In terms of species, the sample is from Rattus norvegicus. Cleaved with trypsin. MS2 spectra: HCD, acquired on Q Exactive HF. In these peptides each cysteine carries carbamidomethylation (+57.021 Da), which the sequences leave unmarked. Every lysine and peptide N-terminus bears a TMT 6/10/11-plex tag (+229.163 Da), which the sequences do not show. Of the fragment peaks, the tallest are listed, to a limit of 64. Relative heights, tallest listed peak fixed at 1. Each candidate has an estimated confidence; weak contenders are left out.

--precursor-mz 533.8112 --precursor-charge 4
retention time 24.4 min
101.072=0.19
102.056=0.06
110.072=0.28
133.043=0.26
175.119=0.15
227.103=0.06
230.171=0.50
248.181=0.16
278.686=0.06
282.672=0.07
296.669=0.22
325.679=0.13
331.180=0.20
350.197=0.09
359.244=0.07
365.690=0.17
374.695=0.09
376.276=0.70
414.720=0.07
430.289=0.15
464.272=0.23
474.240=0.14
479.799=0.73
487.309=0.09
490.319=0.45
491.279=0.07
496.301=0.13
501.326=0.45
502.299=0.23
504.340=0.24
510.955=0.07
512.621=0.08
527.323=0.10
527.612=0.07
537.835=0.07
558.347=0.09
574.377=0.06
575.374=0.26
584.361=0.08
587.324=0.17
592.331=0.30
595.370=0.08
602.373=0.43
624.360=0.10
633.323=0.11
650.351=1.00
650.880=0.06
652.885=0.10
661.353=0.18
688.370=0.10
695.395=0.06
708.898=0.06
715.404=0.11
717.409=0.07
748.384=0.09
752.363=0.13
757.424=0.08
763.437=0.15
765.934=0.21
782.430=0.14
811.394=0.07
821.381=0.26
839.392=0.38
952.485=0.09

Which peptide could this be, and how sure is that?
SLATPEDKEQAQK
Certainty: firm

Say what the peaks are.
101.07 → imm(Q)
102.06 → imm(E)
230.17 → intact tag
376.28 → y_1
430.29 → b_2
487.31 → y_2-NH3
501.33 → b_3
504.34 → y_2
510.96 → y_9+++
558.35 → y_3-NH3
574.38 → a_4
575.37 → y_3
584.36 → b_4-H2O
595.37 → y_6++
602.37 → b_4
650.88 → b_8++
652.89 → y_7++
708.90 → y_8-NH3++
715.40 → b_9++
717.41 → y_8++
757.42 → y_9-NH3++
765.93 → y_9++

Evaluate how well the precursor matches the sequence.
The computed m/z is 533.8096; the error is therefore +3.0 ppm.